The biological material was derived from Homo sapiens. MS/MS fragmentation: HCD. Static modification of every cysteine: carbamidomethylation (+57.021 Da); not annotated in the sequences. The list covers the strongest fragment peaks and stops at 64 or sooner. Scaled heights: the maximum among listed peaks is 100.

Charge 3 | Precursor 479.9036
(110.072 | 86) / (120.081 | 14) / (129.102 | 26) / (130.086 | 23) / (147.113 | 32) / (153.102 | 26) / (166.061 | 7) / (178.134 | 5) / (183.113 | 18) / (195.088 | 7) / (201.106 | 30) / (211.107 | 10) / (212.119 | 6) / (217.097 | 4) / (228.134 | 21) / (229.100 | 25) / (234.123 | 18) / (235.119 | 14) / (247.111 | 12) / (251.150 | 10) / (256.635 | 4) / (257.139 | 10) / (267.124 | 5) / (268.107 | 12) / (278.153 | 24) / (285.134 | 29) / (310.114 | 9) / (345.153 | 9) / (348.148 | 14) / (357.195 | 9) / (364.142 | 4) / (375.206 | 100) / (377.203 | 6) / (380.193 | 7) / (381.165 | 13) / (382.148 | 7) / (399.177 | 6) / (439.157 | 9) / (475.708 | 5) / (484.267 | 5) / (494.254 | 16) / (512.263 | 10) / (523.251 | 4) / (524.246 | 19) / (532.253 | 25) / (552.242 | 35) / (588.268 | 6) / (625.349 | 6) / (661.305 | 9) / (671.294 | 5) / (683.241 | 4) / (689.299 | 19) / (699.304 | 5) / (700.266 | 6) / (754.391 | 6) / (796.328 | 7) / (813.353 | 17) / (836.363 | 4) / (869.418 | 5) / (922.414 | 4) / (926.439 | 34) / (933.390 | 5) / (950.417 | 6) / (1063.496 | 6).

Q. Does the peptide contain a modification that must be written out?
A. No, nothing to report.

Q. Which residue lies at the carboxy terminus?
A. K (lysine).

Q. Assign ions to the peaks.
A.
147.113  y1
278.153  y2
625.349  y5
754.391  y6
869.418  y7
228.134  b2
375.206  b3
512.263  b4
256.635  b4++
813.353  b7
926.439  b8
1063.496  b9
532.253  b9++
129.102  y1-H2O
130.086  y1-NH3
211.107  b2-NH3
357.195  b3-H2O
494.254  b4-H2O
796.328  b7-NH3
523.251  b9-H2O++
484.267  a4
195.088  int. HG
201.106  int. PM-CO
229.100  int. PM
235.119  int. HP
251.150  int. LH
257.139  int. FH-CO
285.134  int. FH
310.114  int. HGD
380.193  int. ELH
399.177  int. NFH
439.157  int. HGDE
110.072  immonium H
120.081  immonium F

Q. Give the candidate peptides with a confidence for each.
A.
  INFHGDELHPMK: 0.99

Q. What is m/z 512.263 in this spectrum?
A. The peak at m/z 512.263 is b4: the first 4 residues (INFH), charge 1+.